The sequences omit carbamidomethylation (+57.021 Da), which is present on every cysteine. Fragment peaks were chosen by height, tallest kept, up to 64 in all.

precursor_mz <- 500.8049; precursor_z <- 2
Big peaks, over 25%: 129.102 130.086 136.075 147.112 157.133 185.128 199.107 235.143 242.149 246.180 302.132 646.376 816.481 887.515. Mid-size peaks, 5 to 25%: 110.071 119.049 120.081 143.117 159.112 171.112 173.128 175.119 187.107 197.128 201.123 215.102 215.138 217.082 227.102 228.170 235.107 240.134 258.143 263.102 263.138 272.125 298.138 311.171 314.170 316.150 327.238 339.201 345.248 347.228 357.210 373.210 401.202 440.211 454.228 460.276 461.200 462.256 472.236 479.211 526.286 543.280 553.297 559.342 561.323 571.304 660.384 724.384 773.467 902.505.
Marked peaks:
m/z 129.102: y1-H2O
m/z 130.086: y1-NH3
m/z 147.112: y1
m/z 157.133: a2
m/z 185.128: b2
m/z 228.170: y2-H2O
m/z 240.134: internal GLS-H2O
m/z 242.149: b3
m/z 246.180: y2
m/z 258.143: internal GLS
m/z 302.132: internal SVD
m/z 314.170: internal VDV
m/z 327.238: y3-H2O
m/z 345.248: y3
m/z 357.210: internal GLSV
m/z 401.202: internal SVDV
m/z 460.276: y4
m/z 559.342: y5
m/z 646.376: y6
m/z 816.481: y8
m/z 887.515: y9
Shortlist:
1. IAGLSVDVVK 99%
Theoretical neutral mass: 999.5964 Da
Cleavages seen: 9 of 9
From protein: Segregation and condensation protein B (HMPREF9195_01527, A0AA87NTU7)
Residues: 27-36
Measured neutral mass: 999.595 Da
Residues whose order the peaks leave open: none

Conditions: Experimental condition: material: cell pellet. Protease used: trypsin. Data were collected on Q Exactive.